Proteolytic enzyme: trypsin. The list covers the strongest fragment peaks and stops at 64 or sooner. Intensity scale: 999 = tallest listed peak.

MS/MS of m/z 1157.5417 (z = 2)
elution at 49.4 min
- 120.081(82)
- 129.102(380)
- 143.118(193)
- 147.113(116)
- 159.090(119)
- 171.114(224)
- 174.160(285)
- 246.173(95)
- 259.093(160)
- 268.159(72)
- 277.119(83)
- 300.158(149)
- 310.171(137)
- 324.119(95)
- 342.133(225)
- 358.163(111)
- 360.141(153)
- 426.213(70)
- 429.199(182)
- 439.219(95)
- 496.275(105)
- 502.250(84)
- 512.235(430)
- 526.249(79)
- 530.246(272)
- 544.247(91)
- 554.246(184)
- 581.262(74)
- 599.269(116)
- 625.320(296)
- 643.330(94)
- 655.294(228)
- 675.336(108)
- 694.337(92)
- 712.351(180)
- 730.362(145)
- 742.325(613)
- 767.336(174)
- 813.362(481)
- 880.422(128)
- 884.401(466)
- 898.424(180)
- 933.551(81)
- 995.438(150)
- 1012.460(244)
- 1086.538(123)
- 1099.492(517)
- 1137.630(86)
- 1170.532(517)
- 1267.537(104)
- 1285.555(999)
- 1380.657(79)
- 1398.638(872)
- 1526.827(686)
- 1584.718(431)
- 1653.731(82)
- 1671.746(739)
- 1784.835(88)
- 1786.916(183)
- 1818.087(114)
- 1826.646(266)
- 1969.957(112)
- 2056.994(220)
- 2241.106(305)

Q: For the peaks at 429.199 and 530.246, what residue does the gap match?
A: Measured gap 101.047 versus residue mass 101.048: a match to threonine (T).

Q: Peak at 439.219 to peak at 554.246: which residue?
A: Subtraction gives 115.027, which matches the residue mass of aspartate (D) (115.027).

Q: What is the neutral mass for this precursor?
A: With 1.00728 as the proton mass, (m/z − 1.00728) × 2 = 2313.069 Da.

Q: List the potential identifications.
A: AVEETISWLDASQAASTDEYK [99%]

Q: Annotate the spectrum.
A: 129.102 = y1-H2O | 143.118 = a2 | 147.113 = y1 | 159.090 = immonium W | 171.114 = b2 | 259.093 = internal EE | 300.158 = b3 | 358.163 = internal VEE | 360.141 = internal EET | 429.199 = b4 | 439.219 = y3 | 502.250 = a5 | 512.235 = b5-H2O | 530.246 = b5 | 554.246 = y4 | 625.320 = b6-H2O | 643.330 = b6 | 655.294 = y5 | 712.351 = b7-H2O | 730.362 = b7 | 742.325 = y6 | 813.362 = y7 | 884.401 = y8 | 898.424 = b8-H2O | 995.438 = y9-NH3 | 1012.460 = y9 | 1099.492 = y10 | 1170.532 = y11 | 1267.537 = y12-H2O | 1285.555 = y12 | 1398.638 = y13 | 1584.718 = y14 | 1653.731 = y15-H2O | 1671.746 = y15 | 1784.835 = y16

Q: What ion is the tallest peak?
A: The ion at m/z 1285.555 is y12, corresponding to the last 12 residues (DASQAASTDEYK), charge 1+.

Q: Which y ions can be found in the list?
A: y1, y3, y4, y5, y6, y7, y8, y9, y10, y11, y12, y13, y14, y15 and y16.

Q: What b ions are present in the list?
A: b2, b3, b4, b5, b6 and b7.

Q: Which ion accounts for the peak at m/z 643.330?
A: The ion b6 accounts for m/z 643.330: the first 6 residues (AVEETI), charge 1+.